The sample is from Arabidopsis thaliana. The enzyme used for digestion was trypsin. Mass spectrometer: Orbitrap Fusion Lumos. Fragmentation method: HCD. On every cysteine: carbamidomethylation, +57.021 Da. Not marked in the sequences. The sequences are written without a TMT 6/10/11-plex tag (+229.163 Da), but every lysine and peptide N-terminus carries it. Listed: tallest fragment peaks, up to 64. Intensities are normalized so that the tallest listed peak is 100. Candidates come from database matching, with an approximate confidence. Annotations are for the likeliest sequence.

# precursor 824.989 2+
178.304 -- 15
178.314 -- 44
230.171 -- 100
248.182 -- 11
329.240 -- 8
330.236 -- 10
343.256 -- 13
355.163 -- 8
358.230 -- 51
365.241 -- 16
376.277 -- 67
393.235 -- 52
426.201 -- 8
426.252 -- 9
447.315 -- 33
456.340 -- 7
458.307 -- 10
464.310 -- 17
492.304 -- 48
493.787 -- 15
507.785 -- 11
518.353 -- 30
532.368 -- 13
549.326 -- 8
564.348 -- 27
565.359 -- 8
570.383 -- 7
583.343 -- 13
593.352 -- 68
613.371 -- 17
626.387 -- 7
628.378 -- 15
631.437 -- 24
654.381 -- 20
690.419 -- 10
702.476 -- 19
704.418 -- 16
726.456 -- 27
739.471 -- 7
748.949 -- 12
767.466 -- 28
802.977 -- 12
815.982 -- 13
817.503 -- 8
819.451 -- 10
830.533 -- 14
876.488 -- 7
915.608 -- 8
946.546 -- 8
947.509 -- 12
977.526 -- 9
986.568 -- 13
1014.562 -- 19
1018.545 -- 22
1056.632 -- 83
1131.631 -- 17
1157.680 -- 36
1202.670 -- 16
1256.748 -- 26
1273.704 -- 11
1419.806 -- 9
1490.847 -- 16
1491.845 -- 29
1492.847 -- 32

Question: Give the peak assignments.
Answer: tag ion at 230.17 | int PEQ at 355.16 | a1 at 365.24 | y1 at 376.28 | b1 at 393.24 | int PEQA at 426.20 | y2 at 447.32 | a2 at 464.31 | b2 at 492.30 | y3 at 518.35 | a3 at 565.36 | b3 at 593.35 | y4 at 631.44 | y5 at 702.48 | parent-H2O²⁺ at 815.98 | b5 at 819.45 | y6 at 830.53 | b6 at 947.51 | b7 at 1018.55 | y8 at 1056.63 | b8 at 1131.63 | y9 at 1157.68 | b9 at 1202.67 | y10 at 1256.75 | b10 at 1273.70

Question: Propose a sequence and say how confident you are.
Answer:
- YVTPEQALAAK (prob. 99%)

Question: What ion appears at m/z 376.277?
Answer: It is y1 at m/z 376.277: the last residue (K), charge 1+.

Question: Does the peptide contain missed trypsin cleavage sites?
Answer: No.